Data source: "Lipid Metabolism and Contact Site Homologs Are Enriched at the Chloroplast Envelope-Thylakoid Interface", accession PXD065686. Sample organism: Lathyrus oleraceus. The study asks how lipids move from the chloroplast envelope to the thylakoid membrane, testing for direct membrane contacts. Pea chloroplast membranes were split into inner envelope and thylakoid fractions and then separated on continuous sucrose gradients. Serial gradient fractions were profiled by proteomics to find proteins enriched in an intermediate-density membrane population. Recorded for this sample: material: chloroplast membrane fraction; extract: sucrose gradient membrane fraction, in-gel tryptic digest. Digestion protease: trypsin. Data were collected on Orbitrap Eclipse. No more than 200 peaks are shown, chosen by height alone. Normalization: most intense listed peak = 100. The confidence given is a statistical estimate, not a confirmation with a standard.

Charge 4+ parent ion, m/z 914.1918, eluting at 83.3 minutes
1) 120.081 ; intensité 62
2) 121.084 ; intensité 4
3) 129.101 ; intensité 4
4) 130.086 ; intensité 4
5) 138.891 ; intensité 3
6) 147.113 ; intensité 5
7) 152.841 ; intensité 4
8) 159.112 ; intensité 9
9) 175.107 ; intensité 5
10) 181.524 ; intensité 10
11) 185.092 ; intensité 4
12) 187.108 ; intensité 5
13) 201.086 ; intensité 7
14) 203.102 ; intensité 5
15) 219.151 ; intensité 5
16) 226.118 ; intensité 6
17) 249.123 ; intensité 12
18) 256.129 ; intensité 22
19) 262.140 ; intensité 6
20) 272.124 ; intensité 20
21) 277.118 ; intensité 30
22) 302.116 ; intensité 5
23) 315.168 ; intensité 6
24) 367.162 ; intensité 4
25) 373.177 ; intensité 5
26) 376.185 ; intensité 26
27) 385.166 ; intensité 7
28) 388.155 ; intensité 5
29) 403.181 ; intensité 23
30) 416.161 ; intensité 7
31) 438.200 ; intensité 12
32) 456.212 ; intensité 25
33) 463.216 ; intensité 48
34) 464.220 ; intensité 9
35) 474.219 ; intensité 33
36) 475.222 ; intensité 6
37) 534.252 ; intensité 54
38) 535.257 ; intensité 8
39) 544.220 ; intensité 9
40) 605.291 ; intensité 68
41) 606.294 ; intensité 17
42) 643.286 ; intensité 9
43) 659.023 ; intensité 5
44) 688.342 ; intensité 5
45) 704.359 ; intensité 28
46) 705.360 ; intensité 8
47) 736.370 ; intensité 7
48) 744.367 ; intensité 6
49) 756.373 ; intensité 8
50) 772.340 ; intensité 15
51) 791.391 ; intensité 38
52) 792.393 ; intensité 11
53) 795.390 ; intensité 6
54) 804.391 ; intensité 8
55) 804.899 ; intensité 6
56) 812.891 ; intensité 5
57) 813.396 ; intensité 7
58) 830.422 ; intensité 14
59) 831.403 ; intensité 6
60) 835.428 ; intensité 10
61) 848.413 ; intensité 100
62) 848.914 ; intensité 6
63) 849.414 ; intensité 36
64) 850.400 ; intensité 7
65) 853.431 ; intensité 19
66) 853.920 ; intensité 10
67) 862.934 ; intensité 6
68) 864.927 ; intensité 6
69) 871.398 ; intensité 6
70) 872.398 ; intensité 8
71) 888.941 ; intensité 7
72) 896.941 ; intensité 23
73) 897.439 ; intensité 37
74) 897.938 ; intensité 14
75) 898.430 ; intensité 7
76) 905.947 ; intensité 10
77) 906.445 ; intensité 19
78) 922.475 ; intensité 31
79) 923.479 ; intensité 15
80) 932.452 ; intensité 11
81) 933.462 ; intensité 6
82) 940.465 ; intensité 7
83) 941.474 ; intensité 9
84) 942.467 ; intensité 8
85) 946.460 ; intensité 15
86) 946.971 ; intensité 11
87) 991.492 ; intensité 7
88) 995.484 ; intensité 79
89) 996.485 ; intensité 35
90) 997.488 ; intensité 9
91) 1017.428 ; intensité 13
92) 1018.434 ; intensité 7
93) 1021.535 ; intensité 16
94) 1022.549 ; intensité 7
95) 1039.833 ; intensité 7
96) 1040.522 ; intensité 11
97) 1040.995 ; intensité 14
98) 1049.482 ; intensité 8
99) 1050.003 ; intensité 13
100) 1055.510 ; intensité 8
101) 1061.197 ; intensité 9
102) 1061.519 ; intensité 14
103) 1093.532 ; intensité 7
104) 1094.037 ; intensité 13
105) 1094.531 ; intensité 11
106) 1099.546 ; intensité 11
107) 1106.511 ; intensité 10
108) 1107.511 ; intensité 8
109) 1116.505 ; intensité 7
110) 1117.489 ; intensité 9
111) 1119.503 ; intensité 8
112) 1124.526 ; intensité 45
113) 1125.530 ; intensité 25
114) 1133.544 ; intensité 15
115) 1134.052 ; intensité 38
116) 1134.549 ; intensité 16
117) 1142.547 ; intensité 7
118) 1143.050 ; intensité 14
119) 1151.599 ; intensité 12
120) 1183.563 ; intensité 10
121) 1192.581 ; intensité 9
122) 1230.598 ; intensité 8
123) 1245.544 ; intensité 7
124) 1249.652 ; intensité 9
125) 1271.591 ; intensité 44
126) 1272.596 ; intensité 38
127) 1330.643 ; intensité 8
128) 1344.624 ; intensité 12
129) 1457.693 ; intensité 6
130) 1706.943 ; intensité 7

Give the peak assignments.
147.11 y(1), 262.14 y(2), 376.19 y(3), 463.22 y(4), 534.25 y(5), 605.29 y(6), 704.36 y(7), 791.39 y(8), 848.41 y(9), 995.48 y(10), 1124.53 y(11), 1271.59 y(12), 1457.69 y(14), 922.48 y(27)+++, 203.10 b(2), 403.18 b(4), 474.22 b(5), 1017.43 b(11), 1116.51 b(12), 1245.54 b(13), 1344.62 b(14), 1142.55 b(23)++, 129.10 y(1)-H2O, 130.09 y(1)-NH3, 1106.51 y(11)-H2O, 813.40 y(16)-H2O++, 185.09 b(2)-H2O, 256.13 b(3)-H2O, 456.21 b(5)-H2O, 946.46 b(19)-H2O++, 1041.00 b(21)-NH3++, 1133.54 b(23)-H2O++, 1183.56 b(24)-NH3++, 175.11 a(2), 159.11 int SV-CO, 187.11 int SV, 201.09 int AE, 226.12 int APG, 249.12 int FE-CO, 272.12 int AEA, 277.12 int FE, 302.12 int PGM[Oxidation], 315.17 int GSVA, 416.16 int PGM[Oxidation]N, 544.22 int PGM[Oxidation]NGA, 120.08 imm(F), 121.08 imm(F) isotope, 464.22 y(4) isotope, 475.22 b(5) isotope, 535.26 y(5) isotope, 606.29 y(6) isotope, 705.36 y(7) isotope, 792.39 y(8) isotope, 849.41 y(9) isotope, 996.49 y(10) isotope, 997.49 y(10) 2nd isotope, 1018.43 b(11) isotope, 1107.51 y(11)-H2O isotope, 1125.53 y(11) isotope, 1134.05 b(23)-H2O++ isotope, 1134.55 b(23)-H2O++ 2nd isotope, 1143.05 b(23)++ isotope, 1272.60 y(12) isotope

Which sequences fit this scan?
TTAEAPGM[Oxidation]NGAVEVPRPTNTSVSVFEFGSVAASNDK
Probability: 99%
Lower-ranked matches: none in contention